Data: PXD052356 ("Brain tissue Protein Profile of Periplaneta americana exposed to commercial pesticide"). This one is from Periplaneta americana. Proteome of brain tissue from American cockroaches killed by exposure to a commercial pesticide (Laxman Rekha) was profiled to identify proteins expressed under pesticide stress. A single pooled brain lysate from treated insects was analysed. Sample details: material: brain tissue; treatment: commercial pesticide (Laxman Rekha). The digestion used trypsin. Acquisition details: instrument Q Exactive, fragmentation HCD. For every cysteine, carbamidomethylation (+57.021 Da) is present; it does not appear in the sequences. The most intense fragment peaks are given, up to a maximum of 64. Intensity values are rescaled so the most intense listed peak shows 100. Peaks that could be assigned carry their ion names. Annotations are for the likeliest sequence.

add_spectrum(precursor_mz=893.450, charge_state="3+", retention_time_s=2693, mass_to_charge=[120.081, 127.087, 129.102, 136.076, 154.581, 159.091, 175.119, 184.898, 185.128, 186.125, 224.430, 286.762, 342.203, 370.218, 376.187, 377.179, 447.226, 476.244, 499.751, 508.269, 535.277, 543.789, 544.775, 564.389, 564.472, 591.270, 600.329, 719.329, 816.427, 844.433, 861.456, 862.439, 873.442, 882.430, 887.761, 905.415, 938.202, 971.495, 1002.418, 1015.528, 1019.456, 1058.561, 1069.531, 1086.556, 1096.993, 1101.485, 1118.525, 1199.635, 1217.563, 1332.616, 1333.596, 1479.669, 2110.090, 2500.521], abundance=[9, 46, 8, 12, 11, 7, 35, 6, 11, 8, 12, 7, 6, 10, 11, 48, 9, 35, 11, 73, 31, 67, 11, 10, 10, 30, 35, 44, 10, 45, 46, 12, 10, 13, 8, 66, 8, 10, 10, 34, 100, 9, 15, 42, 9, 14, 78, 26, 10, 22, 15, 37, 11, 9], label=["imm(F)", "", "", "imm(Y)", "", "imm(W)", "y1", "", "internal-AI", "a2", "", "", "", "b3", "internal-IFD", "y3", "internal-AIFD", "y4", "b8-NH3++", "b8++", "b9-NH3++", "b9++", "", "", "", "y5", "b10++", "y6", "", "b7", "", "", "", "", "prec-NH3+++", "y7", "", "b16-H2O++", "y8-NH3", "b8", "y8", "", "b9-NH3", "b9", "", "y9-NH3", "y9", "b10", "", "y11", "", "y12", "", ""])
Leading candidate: NVRPDYVK(carb)AIFDVVNWQDVSDR (prob. 0.90)
Mods: carbamylation on K8
Elemental formula: C119H180N34O37
Theoretical neutral mass: 2677.3249 Da
Explained intensity: 78%
Bonds covered: 14 of 21
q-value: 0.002